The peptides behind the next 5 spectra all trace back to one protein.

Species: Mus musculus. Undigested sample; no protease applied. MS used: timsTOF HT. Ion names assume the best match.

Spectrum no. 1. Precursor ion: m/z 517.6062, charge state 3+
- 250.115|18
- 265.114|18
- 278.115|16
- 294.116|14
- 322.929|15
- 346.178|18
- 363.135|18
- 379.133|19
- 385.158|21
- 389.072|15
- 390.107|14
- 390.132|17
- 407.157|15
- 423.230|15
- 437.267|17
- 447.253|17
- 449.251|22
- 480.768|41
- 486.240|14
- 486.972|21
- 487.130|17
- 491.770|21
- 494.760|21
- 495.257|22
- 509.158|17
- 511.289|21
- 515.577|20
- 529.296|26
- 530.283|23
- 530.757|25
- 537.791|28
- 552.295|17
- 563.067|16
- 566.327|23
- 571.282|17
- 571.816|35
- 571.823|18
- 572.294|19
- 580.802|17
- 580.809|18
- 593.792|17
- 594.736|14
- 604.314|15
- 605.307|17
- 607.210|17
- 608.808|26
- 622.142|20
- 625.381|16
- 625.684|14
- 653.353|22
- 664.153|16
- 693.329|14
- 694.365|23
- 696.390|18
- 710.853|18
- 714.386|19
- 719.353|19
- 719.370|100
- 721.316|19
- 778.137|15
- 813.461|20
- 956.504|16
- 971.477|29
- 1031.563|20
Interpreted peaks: y6 (714.386) | y7 +V (813.461) | y8^2 +F (480.768) | y9 +A (1031.563) | y10^2 +E (580.809) | y12^2 +NY (719.370) | y6-18 (696.390) | y10-17^2 (572.294) | y12-17^2 (710.853) | b6-17 (721.316) | int(NYE) (407.157)
Sequences that fit:
1. INYEAFVKHIMSV [very strong, 99%]

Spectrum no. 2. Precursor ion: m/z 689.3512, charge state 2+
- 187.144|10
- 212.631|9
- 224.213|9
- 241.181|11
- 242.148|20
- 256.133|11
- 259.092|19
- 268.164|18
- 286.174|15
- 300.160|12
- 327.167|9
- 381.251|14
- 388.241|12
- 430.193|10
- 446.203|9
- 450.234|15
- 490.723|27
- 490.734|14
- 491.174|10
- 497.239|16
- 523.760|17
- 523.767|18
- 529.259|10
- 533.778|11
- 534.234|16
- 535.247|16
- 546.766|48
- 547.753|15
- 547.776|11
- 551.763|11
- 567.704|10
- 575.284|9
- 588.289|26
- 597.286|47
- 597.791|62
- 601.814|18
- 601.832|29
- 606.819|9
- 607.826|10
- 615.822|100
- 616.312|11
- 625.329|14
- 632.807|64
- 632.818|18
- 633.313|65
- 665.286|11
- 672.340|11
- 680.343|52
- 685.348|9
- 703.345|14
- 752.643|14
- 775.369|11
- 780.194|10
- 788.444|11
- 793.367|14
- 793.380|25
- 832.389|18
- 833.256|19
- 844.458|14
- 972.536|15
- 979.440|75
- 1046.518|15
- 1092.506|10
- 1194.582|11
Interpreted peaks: y4 (534.234) | y5 +M (665.286) | y6 +K (793.380) | y8 +GE (979.440) | y9 +L (1092.506) | y9^2 (546.766) | y10^2 +T (597.286) | y11^2 +A (632.807) | b3 +LAT (286.174) | b8 (844.458) | b9 +K (972.536) | b11^2 +EE (615.822) | y2-18 (259.092) | y6-18 (775.369) | y10-18^2 (588.289) | b3-18 (268.164) | b4-18 (381.251) | b11-18^2 (606.819) | parent-18^2 (680.343) | int(GEKM) (446.203) | y10^2 13C (597.791) | y11^2 13C (633.313)
Sequences that fit:
1. LATLGEKMKEEE [very strong, 99%]

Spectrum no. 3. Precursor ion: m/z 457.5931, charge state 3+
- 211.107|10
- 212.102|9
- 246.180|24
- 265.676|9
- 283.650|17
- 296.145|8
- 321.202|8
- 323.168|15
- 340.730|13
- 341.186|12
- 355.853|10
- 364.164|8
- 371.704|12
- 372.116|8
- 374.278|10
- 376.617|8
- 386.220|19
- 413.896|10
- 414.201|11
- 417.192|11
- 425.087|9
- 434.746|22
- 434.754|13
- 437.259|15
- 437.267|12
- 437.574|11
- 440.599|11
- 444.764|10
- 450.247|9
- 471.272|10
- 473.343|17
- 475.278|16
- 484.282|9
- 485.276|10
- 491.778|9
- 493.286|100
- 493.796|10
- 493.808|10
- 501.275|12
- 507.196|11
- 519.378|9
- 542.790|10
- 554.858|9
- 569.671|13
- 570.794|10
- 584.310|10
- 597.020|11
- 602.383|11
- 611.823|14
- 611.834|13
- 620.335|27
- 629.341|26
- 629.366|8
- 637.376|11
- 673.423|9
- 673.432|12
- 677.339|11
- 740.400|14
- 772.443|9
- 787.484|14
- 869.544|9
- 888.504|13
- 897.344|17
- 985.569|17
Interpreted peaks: y2 +KV (246.180) | y3 +K (374.278) | y4 +V (473.343) | y5 +E (602.383) | y6 +A (673.423) | y8 +TN (888.504) | y8^2 (444.764) | y9 +P (985.569) | y9^2 (493.286) | y12^2 +GTN (629.341) | b6 (584.310) | y9-18^2 (484.282) | y12-18^2 (620.335) | int(TNPT) (414.201)
Sequences that fit:
1. LGTNPTNAEVKKV [very strong, 99%]

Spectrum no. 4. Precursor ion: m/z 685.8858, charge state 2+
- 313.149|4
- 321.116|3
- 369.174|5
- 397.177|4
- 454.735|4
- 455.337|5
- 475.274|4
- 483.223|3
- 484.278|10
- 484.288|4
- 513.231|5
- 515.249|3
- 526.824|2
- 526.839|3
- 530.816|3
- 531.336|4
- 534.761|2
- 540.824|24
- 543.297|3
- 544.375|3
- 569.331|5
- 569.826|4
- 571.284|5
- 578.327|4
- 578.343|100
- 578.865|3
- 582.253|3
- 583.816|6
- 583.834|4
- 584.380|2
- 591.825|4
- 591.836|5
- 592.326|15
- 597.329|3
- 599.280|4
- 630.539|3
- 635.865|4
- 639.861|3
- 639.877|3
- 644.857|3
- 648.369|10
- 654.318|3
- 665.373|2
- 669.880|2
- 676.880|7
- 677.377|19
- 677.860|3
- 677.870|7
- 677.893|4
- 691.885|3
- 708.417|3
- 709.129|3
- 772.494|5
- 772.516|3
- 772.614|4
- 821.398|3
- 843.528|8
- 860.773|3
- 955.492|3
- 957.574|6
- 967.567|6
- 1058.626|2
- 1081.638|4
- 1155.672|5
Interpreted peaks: y5 (544.375) | y7 +EV (772.494) | y8 +A (843.528) | y9 +N (957.574) | y10 +T (1058.626) | y11 +P (1155.672) | y11^2 (578.343) | b3 +TNP (313.149) | b6 +TNA (599.280) | b9 +EVK (955.492) | b11^2 +KV (591.825) | b12^2 +L (648.369) | y11-18^2 (569.331) | y11-17^2 (569.826) | b4-17 (397.177) | b6-17 (582.253) | b12-17^2 (639.861) | a6 (571.284) | parent-18^2 (676.880) | parent-17^2 (677.377) | int(VKKV) (455.337) | int(PTNAE) (513.231)
Sequences that fit:
1. TNPTNAEVKKVLG [very strong, 99%]

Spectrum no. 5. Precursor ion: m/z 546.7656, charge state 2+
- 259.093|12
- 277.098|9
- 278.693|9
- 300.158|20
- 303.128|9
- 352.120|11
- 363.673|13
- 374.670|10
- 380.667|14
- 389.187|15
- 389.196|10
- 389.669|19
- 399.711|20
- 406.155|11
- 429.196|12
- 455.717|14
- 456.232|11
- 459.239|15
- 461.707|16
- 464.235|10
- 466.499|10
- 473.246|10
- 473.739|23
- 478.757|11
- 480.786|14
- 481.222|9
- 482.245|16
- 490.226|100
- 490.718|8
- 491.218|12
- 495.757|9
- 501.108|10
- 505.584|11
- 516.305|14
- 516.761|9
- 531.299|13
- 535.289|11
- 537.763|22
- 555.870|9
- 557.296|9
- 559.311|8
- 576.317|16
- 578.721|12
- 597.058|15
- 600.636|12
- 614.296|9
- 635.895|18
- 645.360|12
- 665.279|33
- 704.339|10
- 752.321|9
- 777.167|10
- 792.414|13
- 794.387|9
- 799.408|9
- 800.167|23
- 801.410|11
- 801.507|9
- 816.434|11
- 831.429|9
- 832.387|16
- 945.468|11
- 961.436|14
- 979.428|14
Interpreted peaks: y2 +EE (277.098) | y5 +MKE (665.279) | y7^2 +EK (461.707) | y8 +G (979.428) | y8^2 (490.226) | b3 +LGE (300.158) | b7 (816.434) | b8 +E (945.468) | b8^2 (473.246) | y2-18 (259.093) | y8-18 (961.436) | y8-18^2 (481.222) | b7-17 (799.408) | b7-18^2 (399.711) | b8-18^2 (464.235) | parent-18^2 (537.763) | int(EKM) (389.187)
Sequences that fit:
1. LGEKMKEEE [very strong, 99%]

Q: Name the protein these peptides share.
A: Myosin light chain 1/3, skeletal muscle isoform (Myl1, P05977).

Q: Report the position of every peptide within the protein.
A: LGTNPTNAEVKKV (76-88), TNPTNAEVKKVLG (78-90), LATLGEKMKEEE (150-161), LGEKMKEEE (153-161), INYEAFVKHIMSV (176-188).

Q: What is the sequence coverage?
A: Residue count: 40 covered of 188 total (21%).